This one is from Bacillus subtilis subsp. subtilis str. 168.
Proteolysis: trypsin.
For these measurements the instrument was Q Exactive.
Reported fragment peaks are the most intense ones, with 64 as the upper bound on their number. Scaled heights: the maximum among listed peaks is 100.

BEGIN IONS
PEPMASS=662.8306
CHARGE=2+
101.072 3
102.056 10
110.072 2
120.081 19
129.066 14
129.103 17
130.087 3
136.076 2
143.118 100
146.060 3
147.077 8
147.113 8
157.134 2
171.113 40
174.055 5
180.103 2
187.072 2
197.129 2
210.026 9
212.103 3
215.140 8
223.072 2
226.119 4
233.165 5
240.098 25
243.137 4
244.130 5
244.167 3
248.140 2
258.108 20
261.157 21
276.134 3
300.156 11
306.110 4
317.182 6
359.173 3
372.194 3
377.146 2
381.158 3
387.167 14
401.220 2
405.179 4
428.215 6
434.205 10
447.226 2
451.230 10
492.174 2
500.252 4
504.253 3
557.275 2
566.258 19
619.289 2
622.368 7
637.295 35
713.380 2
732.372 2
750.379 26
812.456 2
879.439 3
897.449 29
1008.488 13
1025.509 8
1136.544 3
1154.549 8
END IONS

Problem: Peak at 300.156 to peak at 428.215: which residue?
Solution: The gap is 128.059, which matches glutamine (Q), residue mass 128.059.

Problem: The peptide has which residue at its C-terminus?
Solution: Lysine [K].

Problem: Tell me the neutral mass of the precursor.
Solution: (m/z − 1.00728) × 2 = 1323.647 Da.

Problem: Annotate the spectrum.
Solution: 147.113 is y1 +K | 261.157 is y2 +N | 451.230 is y3 +W[+3.9949] | 566.258 is y4 +D | 637.295 is y5 +A | 750.379 is y6 +L | 897.449 is y7 +F | 1025.509 is y8 +Q | 1154.549 is y9 +E | 171.113 is b2 +GI | 300.156 is b3 +E | 428.215 is b4 +Q | 129.103 is y1-H2O | 130.087 is y1-NH3 | 244.130 is y2-NH3 | 434.205 is y3-NH3 | 619.289 is y5-H2O | 732.372 is y6-H2O | 879.439 is y7-H2O | 1008.488 is y8-NH3 | 504.253 is y8-H2O^2 | 1136.544 is y9-H2O | 557.275 is b5-H2O | 143.118 is a2 | 187.072 is int AD | 215.140 is int IE-CO | 240.098 is int EQ-H2O | 243.137 is int IE | 248.140 is int QF-CO | 258.108 is int EQ | 276.134 is int QF | 306.110 is int DW[+3.9949] | 377.146 is int ADW[+3.9949] | 387.167 is int EQF-H2O | 405.179 is int EQF | 447.226 is int FLAD | 101.072 is Q immonium | 102.056 is E immonium | 120.081 is F immonium

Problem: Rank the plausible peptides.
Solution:
- GIEQFLADW[+3.9949]NK (prob. 90%)

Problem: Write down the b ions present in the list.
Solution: b2, b3 and b4.

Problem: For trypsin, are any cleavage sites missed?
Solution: The peptide contains none.

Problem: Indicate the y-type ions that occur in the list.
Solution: y1, y2, y3, y4, y5, y6, y7, y8 and y9.

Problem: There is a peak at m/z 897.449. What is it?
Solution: The peak at m/z 897.449 is y7: the last 7 residues (FLADWNK), charge 1+.